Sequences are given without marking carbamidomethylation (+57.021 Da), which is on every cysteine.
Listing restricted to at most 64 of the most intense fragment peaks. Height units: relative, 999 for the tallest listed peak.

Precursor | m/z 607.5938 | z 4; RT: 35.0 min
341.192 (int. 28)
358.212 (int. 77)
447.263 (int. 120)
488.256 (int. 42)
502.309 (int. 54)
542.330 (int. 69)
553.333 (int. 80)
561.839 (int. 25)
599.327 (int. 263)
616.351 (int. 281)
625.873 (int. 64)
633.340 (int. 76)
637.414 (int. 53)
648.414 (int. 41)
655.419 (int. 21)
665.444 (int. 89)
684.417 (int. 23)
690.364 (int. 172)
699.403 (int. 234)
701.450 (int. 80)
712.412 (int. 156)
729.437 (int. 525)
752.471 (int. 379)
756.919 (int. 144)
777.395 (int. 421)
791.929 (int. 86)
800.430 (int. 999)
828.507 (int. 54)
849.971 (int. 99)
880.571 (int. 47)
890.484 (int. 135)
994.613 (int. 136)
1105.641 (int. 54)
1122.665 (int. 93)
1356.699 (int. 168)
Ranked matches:
1) KLM[+15.9949]LNLVSDFQQNKPLALNPK (confidence 99%)
PTMs: oxidation on M3
Calculated monoisotopic mass: 2426.3356 Da
Mass error: +4.3 ppm
Explained intensity: 76%
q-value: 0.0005
Observed mass: 2426.346 Da
Identified fragments:
y3 358.21
internal LM[+15.9949]LN 488.26
b4 502.31
y5 542.33
y10-NH3++ 553.33
y10++ 561.84
b5-NH3 599.33
b5 616.35
y11++ 625.87
y6 655.42
b6-CH4SO 665.44
y12++ 699.40
b6-NH3 712.41
b6 729.44
y7 752.47
y13++ 756.92
y14-NH3++ 791.93
y14++ 800.43
b7 828.51
y15++ 849.97
y8 880.57
y9 994.61
y10-NH3 1105.64
y10 1122.67

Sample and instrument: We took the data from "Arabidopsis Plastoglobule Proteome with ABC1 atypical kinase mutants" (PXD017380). Sample organism: Arabidopsis thaliana. Sample details: strain: Col-0; time: 2.5 weeks growth; medium: soil, 16 hour photoperiod. Proteolytic enzyme: trypsin. Spectra from Q Exactive.